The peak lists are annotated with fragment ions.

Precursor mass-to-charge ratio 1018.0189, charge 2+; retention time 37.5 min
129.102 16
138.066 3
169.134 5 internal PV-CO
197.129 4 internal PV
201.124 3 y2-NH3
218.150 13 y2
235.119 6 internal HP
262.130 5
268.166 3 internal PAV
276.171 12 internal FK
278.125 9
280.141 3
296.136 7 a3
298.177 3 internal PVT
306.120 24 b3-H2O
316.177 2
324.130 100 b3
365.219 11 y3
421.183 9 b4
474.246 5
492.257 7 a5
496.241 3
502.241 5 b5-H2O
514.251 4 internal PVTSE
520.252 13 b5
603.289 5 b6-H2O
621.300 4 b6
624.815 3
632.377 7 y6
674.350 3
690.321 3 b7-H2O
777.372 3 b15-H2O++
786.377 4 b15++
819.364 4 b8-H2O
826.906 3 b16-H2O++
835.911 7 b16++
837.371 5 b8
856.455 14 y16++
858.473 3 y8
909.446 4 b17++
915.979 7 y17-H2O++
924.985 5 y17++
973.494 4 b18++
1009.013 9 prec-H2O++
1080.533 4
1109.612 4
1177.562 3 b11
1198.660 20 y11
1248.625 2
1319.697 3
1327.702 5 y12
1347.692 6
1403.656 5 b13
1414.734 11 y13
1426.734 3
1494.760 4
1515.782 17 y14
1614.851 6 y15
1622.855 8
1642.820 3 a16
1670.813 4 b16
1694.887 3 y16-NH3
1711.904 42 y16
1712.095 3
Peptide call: EGHPVTSEPSRPEPAVFKA (99%)
Elemental formula: C90H139N25O29
Calculated mass: 2034.0171 Da
Intensity explained: 83%
Cleavages seen: 13 of 18
Protein match: Thiosulfate sulfurtransferase (TST, Q16762)
Taxon: Homo sapiens
Order taken from the database: E1-G2, P9-R11, P12-E13, P14-A15

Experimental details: The sample was prepared from Homo sapiens. Conditions of this sample: clinical group: histologically normal; time: fetal; material: liver; extract: basic reversed-phase peptide fractionation; method: basic reversed-phase fractionation, LTQ Orbitrap Elite; fraction: 32. Acquired with HCD fragmentation.